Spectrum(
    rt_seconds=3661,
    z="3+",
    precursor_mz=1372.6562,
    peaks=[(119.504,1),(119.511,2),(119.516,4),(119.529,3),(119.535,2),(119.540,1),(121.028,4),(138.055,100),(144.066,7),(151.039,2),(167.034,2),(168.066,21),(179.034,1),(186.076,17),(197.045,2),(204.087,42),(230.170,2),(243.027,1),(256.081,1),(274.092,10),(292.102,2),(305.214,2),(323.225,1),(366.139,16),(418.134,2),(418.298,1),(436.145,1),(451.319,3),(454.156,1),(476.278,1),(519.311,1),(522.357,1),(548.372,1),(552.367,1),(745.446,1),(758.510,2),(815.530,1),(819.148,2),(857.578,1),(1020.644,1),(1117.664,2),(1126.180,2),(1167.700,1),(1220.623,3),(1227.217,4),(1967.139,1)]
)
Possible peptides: unknown

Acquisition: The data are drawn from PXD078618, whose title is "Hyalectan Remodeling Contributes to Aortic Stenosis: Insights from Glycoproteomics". The sample was taken from Homo sapiens. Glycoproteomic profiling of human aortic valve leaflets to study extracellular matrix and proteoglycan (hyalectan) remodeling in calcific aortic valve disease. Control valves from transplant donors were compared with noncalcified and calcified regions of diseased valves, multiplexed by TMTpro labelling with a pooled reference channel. Sample conditions: material: aortic valve leaflet; extract: guanidine HCl extract, glycopeptide enriched (HILIC-Z); multiplexed groups: control valve, noncalcified and calcified regions of diseased valve, pooled reference. Cleavage enzyme: trypsin. Fragment spectra were generated by HCD and measured on Orbitrap Ascend.